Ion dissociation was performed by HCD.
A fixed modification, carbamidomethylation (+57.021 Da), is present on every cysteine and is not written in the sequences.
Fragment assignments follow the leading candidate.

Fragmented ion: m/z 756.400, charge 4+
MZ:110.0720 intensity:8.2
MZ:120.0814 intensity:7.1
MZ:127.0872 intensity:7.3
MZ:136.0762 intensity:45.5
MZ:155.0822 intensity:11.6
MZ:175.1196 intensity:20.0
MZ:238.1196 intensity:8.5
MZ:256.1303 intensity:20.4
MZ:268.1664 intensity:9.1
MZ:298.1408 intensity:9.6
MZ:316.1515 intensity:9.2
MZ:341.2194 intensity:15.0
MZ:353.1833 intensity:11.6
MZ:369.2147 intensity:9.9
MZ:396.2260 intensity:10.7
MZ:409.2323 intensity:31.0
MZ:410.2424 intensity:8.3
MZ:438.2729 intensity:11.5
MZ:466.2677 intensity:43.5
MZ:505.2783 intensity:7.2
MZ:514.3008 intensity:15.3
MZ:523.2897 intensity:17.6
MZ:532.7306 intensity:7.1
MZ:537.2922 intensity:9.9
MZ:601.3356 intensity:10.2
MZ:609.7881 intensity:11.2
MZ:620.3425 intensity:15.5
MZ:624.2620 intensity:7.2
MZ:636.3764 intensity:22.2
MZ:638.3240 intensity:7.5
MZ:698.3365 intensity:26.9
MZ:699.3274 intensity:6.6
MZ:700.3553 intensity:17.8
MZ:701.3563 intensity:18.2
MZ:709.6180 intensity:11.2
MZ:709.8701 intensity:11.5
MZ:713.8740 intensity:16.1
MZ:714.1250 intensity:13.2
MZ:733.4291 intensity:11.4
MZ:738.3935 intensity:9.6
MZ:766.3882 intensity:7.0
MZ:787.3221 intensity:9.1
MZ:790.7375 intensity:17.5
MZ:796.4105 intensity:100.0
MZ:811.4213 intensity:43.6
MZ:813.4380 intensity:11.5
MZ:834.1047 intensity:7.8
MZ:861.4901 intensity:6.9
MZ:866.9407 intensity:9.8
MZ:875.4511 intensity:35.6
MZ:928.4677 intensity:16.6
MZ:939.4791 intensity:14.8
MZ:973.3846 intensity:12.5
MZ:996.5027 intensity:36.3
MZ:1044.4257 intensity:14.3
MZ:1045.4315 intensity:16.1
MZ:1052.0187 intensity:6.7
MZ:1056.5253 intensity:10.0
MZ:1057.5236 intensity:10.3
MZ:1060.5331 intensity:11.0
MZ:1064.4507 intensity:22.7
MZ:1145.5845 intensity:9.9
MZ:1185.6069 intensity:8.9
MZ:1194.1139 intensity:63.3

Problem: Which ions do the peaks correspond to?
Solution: y1 +R = 175.1196; y4 +PLE = 514.3008; y5 +S = 601.3356; y6 +H = 738.3935; y12^2+ = 698.3365; y14^2+ +LL = 811.4213; y15^2+ +Q = 875.4511; y16^2+ +Q = 939.4791; y17^2+ +N = 996.5027; y18^2+ +Q = 1060.5331; y20^2+ +GL = 1145.5845; y21^2+ +P = 1194.1139; y21^3+ = 796.4105; y22^3+ +I = 834.1047; y26^4+ = 713.8740; b3 +LGP = 268.1664; b6 +PSA = 523.2897; b7 +I = 636.3764; b8 +P = 733.4291; y15-NH3^2+ = 866.9407; y18-NH3^2+ = 1052.0187; y21-NH3^2+ = 1185.6069; b6-H2O = 505.2783; int(GP-CO) = 127.0872; int(GP) = 155.0822; int(PSA-H2O) = 238.1196; int(PSA) = 256.1303; int(PPSA) = 353.1833; int(PSAI) = 369.2147; int(PGLQ) = 396.2260; int(PPSAI) = 466.2677; int(PGLQNQ) = 638.3240; imm H = 110.0720; y26^4+ isotope = 714.1250

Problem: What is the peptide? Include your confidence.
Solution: LGPPSAIPGLQNQQLLGERGEEHSPLER 0.99
Likely co-fragmented peptide: HLEEDYADAYQDLYQPHR/3 at m/z 755.01, with y3 = 409.2323; y4 = 537.2922; b5 = 624.2620; y5 = 700.3553; y6 = 813.4380; y7 = 928.4677; b9 = 1044.4257; y8 = 1056.5253